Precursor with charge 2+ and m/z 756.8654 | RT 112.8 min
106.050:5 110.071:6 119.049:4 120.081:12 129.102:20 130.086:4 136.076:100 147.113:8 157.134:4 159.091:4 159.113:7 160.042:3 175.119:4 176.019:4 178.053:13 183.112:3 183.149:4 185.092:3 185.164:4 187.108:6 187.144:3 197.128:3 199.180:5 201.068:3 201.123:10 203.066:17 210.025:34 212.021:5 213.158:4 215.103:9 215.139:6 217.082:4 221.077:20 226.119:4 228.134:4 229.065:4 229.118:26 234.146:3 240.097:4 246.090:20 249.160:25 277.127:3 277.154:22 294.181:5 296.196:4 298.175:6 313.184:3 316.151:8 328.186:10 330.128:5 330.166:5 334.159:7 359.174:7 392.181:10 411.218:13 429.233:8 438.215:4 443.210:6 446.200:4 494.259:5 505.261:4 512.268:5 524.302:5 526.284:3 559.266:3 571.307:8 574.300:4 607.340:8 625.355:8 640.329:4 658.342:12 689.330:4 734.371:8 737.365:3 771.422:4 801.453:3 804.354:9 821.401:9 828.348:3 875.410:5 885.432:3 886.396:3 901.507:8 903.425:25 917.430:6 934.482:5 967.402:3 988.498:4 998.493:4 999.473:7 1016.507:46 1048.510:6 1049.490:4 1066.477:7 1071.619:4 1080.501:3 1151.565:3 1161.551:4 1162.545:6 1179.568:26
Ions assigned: 106.050: y1, 221.077: y2, 334.159: y3, 246.090: b2, 359.174: b3, 574.300: b5, 689.330: b6, 804.354: b7, 903.425: b8, 1016.507: b9, 1179.568: b10, 203.066: y2-H2O, 316.151: y3-H2O, 229.065: b2-NH3, 886.396: b8-NH3, 443.210: b8-H2O++, 998.493: b9-H2O, 999.473: b9-NH3, 1161.551: b10-H2O, 1162.545: b10-NH3, 328.186: DVL internal, 330.128: DDV internal, 392.181: YID internal, 505.261: LYID internal, 136.076: imm Y
Plausible peptides: {"MNLSKDDVLYIDS": 0.99}
Modified residues: none
Calculated monoisotopic mass: 1511.7178 Da
Matched intensity: 42%
Cleavages seen: 10 of 12
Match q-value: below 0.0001
Observed mass: 1511.716 Da

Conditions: The sample was sourced from Arabidopsis thaliana. Experimental condition: material: seedlings, GFP immunoprecipitate. Cleaved with trypsin. What were the spectra measured on? Q Exactive Plus.